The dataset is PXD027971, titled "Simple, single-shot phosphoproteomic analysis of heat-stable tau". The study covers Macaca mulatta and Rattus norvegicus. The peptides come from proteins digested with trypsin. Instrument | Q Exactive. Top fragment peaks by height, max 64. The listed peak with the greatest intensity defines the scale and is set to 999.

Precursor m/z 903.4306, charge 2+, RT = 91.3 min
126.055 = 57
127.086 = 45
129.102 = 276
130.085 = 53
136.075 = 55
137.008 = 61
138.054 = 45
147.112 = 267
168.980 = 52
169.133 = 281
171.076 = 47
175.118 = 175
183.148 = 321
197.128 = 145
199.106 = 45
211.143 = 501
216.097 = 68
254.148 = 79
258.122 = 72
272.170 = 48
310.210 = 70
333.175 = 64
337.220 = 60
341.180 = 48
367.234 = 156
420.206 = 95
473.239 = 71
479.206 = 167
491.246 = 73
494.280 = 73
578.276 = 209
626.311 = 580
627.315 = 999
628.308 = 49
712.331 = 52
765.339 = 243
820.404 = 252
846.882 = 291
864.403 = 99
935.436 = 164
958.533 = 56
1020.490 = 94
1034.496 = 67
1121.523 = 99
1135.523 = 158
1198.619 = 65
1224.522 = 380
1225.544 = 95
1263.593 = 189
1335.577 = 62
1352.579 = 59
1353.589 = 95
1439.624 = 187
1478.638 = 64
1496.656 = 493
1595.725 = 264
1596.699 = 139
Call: LPVGSQCSVDLESASGEK (confidence 99%)
Calculated mass: 1804.8513 Da
Explained intensity: 58%
Bond coverage: 15 of 17
Precursor neutral mass: 1804.847 Da
Order taken from the database: L11-E12, G16-E17
Explained peaks:
- 129.102: y(1)-H2O
- 130.085: y(1)-NH3
- 147.112: y(1)
- 169.133: int. PV-CO
- 183.148: a(2)
- 197.128: int. PV
- 211.143: b(2)
- 216.097: int. SQ
- 254.148: int. PVG
- 310.210: b(3)
- 333.175: y(3)
- 341.180: int. PVGS
- 367.234: b(4)
- 420.206: y(4)
- 473.239: y(5)-H2O
- 491.246: y(5)
- 578.276: y(6)
- 820.404: y(8)
- 846.882: y(17)++
- 935.436: y(9)
- 1034.496: y(10)
- 1121.523: y(11)
- 1224.522: y(12)
- 1335.577: y(13)-NH3
- 1352.579: y(13)
- 1353.589: y(13) 13C
- 1439.624: y(14)
- 1478.638: y(15)-H2O
- 1496.656: y(15)
- 1595.725: y(16)